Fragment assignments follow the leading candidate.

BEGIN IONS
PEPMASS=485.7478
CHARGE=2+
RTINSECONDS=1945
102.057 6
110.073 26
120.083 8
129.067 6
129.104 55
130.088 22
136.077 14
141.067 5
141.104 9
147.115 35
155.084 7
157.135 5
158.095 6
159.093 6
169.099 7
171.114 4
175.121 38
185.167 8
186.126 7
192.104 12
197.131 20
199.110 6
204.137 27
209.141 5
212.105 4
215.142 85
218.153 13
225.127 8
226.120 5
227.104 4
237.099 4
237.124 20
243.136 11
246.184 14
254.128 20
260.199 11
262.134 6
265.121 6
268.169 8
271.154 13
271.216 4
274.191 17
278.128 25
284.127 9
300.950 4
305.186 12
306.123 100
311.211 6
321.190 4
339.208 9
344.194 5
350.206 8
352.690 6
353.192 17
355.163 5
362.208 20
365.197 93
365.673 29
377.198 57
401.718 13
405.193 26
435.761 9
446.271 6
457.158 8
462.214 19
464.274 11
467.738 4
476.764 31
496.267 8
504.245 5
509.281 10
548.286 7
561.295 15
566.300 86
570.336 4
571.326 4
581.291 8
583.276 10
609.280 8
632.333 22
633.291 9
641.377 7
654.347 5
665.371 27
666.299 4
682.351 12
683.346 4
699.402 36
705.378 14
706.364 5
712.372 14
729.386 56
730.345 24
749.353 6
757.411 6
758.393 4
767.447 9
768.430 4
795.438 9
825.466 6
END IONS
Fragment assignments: y1 at 147.115; y2 at 204.137; y3 at 305.186; y4 at 362.208; y5 at 509.281; y6 at 566.300; y7 at 665.371; y8^2 at 401.718; b3 at 306.123; b4 at 405.193; b5 at 462.214; b6 at 609.280; y1-H2O at 129.104; y1-NH3 at 130.088; y2-H2O at 186.126; y4-H2O at 344.194; y6-H2O at 548.286; b8-H2O at 749.353; a2 at 141.067; a3 at 278.128; a4 at 377.198; a6 at 581.291; immonium H at 110.073; immonium F at 120.083
Candidate peptides:
1. (pyro)-QGHVGFGTGK (firm)
Mods: cyclisation to pyroglutamate on the N-terminus
Elemental formula: C43H63N13O13
Monoisotopic mass: 969.4668 Da
Precursor error: +14.6 ppm
Share of listed intensity explained: 39%
Backbone bonds with an ion: 8 of 9
Protein: Small ribosomal subunit protein uS5 (rpsE, A0AB35FZU4)
Protein's organism: Leuconostoc gelidum
Precursor neutral mass: 969.481 Da
Likely co-fragmented peptide: NRPQWIR (2+), giving y1 at 175.121; b2 at 271.154; b4 at 496.267; b5 at 682.351; y5 at 699.402; b6 at 795.438

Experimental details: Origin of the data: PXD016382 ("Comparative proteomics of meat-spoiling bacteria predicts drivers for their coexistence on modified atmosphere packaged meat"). Sample conditions: material: bacterial cells; medium: meat simulation medium; time: exponential growth phase. Peptides were generated by digestion with trypsin. Setup: Q Exactive HF-X, HCD.